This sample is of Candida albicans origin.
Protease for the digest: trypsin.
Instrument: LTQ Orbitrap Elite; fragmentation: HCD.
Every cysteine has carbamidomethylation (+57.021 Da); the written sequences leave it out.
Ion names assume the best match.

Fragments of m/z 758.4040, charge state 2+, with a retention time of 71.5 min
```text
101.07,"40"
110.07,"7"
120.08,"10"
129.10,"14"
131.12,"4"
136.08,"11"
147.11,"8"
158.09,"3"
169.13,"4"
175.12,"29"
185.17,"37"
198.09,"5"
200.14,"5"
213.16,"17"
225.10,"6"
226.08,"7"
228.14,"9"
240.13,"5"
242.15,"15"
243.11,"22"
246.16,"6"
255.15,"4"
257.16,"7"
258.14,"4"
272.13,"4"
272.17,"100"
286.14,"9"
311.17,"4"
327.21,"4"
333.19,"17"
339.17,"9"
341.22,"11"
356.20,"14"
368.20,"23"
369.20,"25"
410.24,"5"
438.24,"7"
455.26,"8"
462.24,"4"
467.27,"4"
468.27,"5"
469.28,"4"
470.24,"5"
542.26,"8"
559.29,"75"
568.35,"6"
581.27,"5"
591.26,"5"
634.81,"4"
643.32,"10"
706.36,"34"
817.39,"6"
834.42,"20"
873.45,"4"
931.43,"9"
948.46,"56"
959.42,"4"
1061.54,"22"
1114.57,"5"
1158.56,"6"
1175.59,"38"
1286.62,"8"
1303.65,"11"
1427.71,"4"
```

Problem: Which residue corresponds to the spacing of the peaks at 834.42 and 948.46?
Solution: The spacing of 114.04 matches asparagine (N), whose residue mass is 114.04.

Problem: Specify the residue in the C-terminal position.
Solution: That is arginine (R).

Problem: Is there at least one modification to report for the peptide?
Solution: No, nothing to report.

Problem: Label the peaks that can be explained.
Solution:
175.12 y1 +R
246.16 y2 +A
333.19 y3 +S
462.24 y4 +E
559.29 y5 +P
706.36 y6 +F
834.42 y7 +Q
948.46 y8 +N
1061.54 y9 +L
1175.59 y10 +N
1303.65 y11 +Q
213.16 b2 +VL
341.22 b3 +Q
455.26 b4 +N
568.35 b5 +L
158.09 y1-NH3
542.26 y5-NH3
817.39 y7-NH3
931.43 y8-NH3
1158.56 y10-NH3
1286.62 y11-NH3
643.32 y11-H2O++
438.24 b4-NH3
185.17 a2
200.14 internal-NL-CO
228.14 internal-NL
242.15 internal-LQ
243.11 internal-QN
356.20 internal-LQN
469.28 internal-LQNL
470.24 internal-QNLN
101.07 immonium Q
120.08 immonium F

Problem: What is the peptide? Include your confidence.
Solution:
1. VLQNLNQFPESAR [0.99]